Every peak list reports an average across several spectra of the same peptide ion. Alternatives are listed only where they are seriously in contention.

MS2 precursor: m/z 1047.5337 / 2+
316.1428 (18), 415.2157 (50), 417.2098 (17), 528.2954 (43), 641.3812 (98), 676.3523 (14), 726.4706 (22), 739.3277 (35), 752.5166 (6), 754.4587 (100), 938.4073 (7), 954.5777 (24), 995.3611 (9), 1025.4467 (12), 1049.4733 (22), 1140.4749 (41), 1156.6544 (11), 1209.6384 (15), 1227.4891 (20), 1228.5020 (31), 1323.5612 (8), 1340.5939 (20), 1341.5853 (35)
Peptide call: SDLVLLLISDSAQADNYEK
Reliability: confident, 99%
Mods: none
Calculated mass: 2093.0528 Da
Bonds covered: 10 of 18
Order taken from the database: S1-L3, A12-Q13, A14-K19
Marked peaks: b3 at 316.1428; b4 at 415.2157; b5 at 528.2954; b6 at 641.3812; a7 at 726.4706; y6 at 739.3277; b7 at 754.4587; y8 at 938.4073; b9 at 954.5777; y9 at 1025.4467; y10 at 1140.4749; b11 at 1156.6544; b12-18 at 1209.6384; y11 at 1227.4891; y11 isotope at 1228.5020; y12-17 at 1323.5612; y12 at 1340.5939

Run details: The sample was taken from Zea mays. For these spectra the fragmentation method was CID.